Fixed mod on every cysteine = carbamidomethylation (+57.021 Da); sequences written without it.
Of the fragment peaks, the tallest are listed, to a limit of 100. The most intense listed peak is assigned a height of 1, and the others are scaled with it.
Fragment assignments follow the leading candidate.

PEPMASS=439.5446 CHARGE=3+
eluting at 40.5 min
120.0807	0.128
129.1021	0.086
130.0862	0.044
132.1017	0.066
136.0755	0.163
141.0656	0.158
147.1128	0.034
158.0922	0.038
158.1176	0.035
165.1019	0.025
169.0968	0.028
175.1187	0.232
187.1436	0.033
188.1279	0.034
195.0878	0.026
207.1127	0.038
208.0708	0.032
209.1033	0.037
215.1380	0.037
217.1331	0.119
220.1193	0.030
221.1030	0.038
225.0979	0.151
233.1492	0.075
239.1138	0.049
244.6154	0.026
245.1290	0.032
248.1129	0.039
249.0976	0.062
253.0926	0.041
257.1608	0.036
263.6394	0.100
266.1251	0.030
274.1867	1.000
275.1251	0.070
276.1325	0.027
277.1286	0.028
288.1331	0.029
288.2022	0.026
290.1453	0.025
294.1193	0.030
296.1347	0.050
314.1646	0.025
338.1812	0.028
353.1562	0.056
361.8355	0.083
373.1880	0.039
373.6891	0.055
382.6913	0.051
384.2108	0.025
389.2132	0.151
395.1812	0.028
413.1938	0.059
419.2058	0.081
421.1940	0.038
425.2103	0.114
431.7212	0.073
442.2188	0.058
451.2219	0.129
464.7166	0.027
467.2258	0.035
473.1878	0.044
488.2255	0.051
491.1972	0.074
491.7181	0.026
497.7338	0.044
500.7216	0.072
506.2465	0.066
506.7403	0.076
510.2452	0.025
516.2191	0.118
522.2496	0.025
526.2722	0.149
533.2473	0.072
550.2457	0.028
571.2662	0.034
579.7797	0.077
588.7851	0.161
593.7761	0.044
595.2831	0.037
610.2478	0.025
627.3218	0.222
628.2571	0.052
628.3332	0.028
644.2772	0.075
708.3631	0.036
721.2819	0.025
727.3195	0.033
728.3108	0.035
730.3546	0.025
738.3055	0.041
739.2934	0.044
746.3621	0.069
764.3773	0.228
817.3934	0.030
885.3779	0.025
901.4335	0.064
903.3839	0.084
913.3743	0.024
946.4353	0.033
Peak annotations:
- 120.0807: imm. F
- 141.0656: b1
- 158.0922: y1-NH3
- 175.1187: y1
- 221.1030: HT-H2O internal
- 225.0979: HD-CO internal
- 239.1138: HT internal
- 253.0926: HD internal
- 257.1608: y2-NH3
- 263.6394: y4^2
- 266.1251: QH internal
- 274.1867: y2
- 275.1251: HH internal
- 276.1325: FQ internal
- 277.1286: b4^2
- 288.1331: b2
- 314.1646: y5^2
- 373.6891: y6-H2O^2
- 382.6913: y6^2
- 389.2132: y3
- 413.1938: FQH internal
- 442.2188: y7-H2O^2
- 451.2219: y7^2
- 491.1972: HTHD internal
- 506.2465: y8-H2O^2
- 506.7403: y8-NH3^2
- 526.2722: y4
- 579.7797: y9-H2O^2
- 588.7851: y9^2
- 627.3218: y5
- 746.3621: y6-H2O
- 764.3773: y6
- 901.4335: y7
Peptide: [Carbamyl]-PFQHHTHDVR
Match probability: 0.99
PTMs: carbamylation on the N-terminus
Mass error: -3.8 ppm
Bond coverage: 9 of 9
Source protein: U3 small nucleolar RNA-associated protein 4 homolog (UTP4, Q969X6)
Location: 282-291
Residues the ladder does not order: none

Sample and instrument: The sample analysed here came from Homo sapiens. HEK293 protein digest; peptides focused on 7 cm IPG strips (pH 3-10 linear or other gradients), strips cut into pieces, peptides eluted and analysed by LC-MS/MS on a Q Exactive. Proteolytic enzyme: trypsin. Fragmentation by HCD.